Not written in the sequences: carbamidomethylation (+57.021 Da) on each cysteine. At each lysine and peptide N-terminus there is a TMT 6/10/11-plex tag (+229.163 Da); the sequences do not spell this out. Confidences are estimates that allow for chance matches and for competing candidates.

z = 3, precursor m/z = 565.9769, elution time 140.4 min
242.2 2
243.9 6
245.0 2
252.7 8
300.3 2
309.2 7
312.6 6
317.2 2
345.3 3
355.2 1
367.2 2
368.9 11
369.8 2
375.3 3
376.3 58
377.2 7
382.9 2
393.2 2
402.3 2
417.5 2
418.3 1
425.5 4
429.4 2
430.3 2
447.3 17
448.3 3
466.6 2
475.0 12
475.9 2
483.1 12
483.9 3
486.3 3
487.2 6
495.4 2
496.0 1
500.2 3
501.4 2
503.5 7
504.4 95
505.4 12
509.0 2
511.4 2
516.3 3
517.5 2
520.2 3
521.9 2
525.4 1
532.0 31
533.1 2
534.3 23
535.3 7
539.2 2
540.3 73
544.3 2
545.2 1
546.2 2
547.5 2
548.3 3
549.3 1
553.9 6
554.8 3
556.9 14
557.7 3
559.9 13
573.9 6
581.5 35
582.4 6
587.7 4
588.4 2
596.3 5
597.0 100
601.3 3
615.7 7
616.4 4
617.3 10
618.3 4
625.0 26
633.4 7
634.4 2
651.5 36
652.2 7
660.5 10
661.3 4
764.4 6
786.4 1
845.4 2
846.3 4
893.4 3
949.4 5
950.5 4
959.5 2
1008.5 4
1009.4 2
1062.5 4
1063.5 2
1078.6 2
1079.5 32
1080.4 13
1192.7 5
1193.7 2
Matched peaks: y_1 +K at 376.3 | y_2 +Q at 504.4 | y_2 2+ at 252.7 | y_3 +I at 617.3 | y_7 2+ at 548.3 | b_3 +EEL at 601.3 | b_4 +Y at 764.4 | b_5 +E at 893.4 | b_5 2+ at 447.3 | b_6 +D at 1008.5 | b_7 +A at 1079.5 | b_7 2+ at 540.3 | b_8 +I at 1192.7 | b_8 2+ at 597.0 | y_1 iso1 at 377.2 | y_2 iso1 at 505.4 | y_3 iso1 at 618.3 | b_6 iso1 at 1009.4 | b_7 iso1 at 1080.4 | b_8 iso1 at 1193.7
Leading candidate: EELYEDAIQK
Certainty: 0.99
Modified residues: only the fixed ones
Molecular formula: C70[13C]8H124N14[15N]2O25
Theoretical neutral mass: 1694.9133 Da
Explained intensity: 51%
Cleavages seen: 7 of 9
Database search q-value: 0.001
From protein: Peroxisomal acyl-coenzyme A oxidase 2 (Acox2, P97562)
Position in protein: 74-83

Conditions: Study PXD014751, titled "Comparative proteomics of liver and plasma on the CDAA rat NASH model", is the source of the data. The sample derives from Rattus norvegicus. Sample conditions: strain: Han Wistar (RjHan:WI); time: 12 weeks on diet; diet: CDAA and CSAA animals mixed in one TMT plex. Digestion enzyme: trypsin. Fragmentation was carried out by CID, with Orbitrap Fusion Lumos as the instrument. Fragments were measured at unit resolution, so match them within 0.5 m/z.